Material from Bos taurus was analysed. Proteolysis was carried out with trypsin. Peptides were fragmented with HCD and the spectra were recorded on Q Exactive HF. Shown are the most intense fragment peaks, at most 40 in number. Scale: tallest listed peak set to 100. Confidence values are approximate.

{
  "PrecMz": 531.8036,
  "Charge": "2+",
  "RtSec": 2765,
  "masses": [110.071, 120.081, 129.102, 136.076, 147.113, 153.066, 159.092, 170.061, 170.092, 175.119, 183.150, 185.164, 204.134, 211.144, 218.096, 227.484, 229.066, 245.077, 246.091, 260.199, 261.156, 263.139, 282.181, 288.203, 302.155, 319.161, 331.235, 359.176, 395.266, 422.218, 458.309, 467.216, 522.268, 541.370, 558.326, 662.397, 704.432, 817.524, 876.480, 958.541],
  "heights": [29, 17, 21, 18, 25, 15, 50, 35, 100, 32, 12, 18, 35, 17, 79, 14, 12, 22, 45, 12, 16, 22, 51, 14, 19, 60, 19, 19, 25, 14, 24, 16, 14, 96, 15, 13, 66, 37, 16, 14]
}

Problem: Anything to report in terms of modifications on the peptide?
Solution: Modifications to report: none.

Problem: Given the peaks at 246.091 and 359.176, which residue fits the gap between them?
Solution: A residue mass of 113.084, that of leucine or isoleucine (L/I), matches the observed gap of 113.085.

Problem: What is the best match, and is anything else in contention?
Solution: NMLYPLALK (prob. 0.99)

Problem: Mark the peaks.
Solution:
| m/z | ion |
|---|---|
| 129.102 | y1-H2O |
| 136.076 | imm. Y |
| 147.113 | y1 |
| 218.096 | a2 |
| 229.066 | b2-NH3 |
| 246.091 | b2 |
| 260.199 | y2 |
| 282.181 | internal PLA |
| 331.235 | y3 |
| 359.176 | b3 |
| 395.266 | internal PLAL |
| 541.370 | y5 |
| 704.432 | y6 |
| 817.524 | y7 |

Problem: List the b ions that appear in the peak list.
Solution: b2 and b3.

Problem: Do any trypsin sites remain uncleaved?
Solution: None.

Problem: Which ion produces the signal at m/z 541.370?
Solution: Identity of m/z 541.370: y5 - the last 5 residues (PLALK), charge 1+.

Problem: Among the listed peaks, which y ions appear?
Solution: y1, y2, y3, y5, y6 and y7.